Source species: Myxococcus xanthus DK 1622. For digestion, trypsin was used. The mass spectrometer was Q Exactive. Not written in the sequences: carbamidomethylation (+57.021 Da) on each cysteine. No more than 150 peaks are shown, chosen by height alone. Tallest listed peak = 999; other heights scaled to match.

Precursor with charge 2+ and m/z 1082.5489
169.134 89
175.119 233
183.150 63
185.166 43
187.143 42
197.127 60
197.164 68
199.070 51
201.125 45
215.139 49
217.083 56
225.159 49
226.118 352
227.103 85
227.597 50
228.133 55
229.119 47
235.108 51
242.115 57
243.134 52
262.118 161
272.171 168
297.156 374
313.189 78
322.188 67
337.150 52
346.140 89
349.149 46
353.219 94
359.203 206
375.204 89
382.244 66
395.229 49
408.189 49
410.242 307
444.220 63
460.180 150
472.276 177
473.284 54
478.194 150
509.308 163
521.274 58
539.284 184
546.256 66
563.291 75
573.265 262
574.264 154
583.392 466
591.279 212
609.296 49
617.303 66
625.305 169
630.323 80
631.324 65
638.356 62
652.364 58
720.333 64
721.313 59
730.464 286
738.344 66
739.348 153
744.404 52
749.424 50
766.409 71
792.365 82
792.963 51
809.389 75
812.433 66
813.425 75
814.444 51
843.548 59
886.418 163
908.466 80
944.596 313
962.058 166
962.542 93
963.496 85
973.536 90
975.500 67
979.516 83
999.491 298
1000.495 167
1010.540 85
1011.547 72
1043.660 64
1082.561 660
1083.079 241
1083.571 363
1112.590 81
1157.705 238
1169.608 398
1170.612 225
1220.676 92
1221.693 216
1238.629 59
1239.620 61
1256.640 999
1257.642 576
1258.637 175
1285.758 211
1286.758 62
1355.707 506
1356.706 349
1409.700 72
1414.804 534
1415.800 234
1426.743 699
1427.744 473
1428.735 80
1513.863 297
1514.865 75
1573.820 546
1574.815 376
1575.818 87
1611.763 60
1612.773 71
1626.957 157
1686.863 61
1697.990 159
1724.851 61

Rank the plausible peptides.
ESFNLFAVSGILFNHESPR, high, 99%

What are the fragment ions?
mz,ion
175.119,y1+
272.171,y2+
359.203,y3+
625.305,y5+
739.348,y6+
886.418,y7+
999.491,y8+
1112.590,y9+
1169.608,y10+
1256.640,y11+
1355.707,y12+
1426.743,y13+
1573.820,y14+
217.083,b2+
478.194,b4+
591.279,b5+
738.344,b6+
809.389,b7+
908.466,b8+
1238.629,y11-H2O+
1239.620,y11-NH3+
1409.700,y13-NH3+
199.070,b2-H2O+
346.140,b3-H2O+
460.180,b4-H2O+
573.265,b5-H2O+
720.333,b6-H2O+
721.313,b6-NH3+
792.365,b7-NH3+
228.133,int(NL)
235.108,int(SF)
262.118,int(FN)
349.149,int(SFN)
375.204,int(FNL)
574.264,b5-H2O+ isotope
1000.495,y8+ isotope
1170.612,y10+ isotope
1257.642,y11+ isotope
1258.637,y11+ 2nd isotope
1356.706,y12+ isotope
1427.744,y13+ isotope
1428.735,y13+ 2nd isotope
1574.815,y14+ isotope
1575.818,y14+ 2nd isotope

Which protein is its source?
GDP-mannose 4,6-dehydratase (gmd, Q1D1J6), residues 165 to 183.

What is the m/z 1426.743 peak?
m/z 1426.743: y13+, the last 13 residues (AVSGILFNHESPR), charge 1+.